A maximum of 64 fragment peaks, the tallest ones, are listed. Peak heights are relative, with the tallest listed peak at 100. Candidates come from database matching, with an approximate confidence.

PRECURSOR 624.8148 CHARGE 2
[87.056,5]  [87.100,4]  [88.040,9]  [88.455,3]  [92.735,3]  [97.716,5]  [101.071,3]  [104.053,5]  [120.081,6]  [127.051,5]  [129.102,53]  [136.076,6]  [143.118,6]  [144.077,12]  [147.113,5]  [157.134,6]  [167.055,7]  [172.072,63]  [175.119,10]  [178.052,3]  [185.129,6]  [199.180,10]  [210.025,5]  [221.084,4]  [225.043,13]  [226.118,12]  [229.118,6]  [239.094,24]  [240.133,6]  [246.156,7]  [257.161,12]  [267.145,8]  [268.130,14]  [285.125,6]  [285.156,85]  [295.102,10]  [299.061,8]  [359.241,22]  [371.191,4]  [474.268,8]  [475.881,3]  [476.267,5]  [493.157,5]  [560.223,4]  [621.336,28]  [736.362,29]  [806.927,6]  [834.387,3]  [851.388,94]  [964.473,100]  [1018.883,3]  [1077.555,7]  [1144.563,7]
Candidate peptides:
#1 NGLIDDFDIAR: very strong, 99%
Molecular formula: C54H85N15O19
Precursor mass error: +0.3 ppm
Matched intensity: 69%
Cleavages seen: 9 of 10
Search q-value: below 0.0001
Species: Staphylococcus aureus
Observed mass: 1247.615 Da
Fragment ions:
| m/z | ion |
|---|---|
| 87.06 | a(1) |
| 88.04 | Imm-D |
| 120.08 | Imm-F |
| 144.08 | a(2) |
| 157.13 | int IA-28 |
| 172.07 | b(2) |
| 175.12 | y(1) |
| 185.13 | int IA |
| 229.12 | int ID |
| 246.16 | y(2) |
| 257.16 | a(3) |
| 267.15 | b(3)-18 |
| 268.13 | b(3)-17 |
| 285.16 | b(3) |
| 359.24 | y(3) |
| 474.27 | y(4) |
| 493.16 | int DDFD |
| 621.34 | y(5) |
| 736.36 | y(6) |
| 851.39 | y(7) |
| 964.47 | y(8) |
| 1077.56 | y(9) |

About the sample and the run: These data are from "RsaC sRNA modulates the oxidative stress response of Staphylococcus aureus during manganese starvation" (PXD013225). The sample was sourced from Staphylococcus aureus. Sample details: material: cytoplasmic proteins; method: label-free nanoLC-MS/MS. Digestion: trypsin.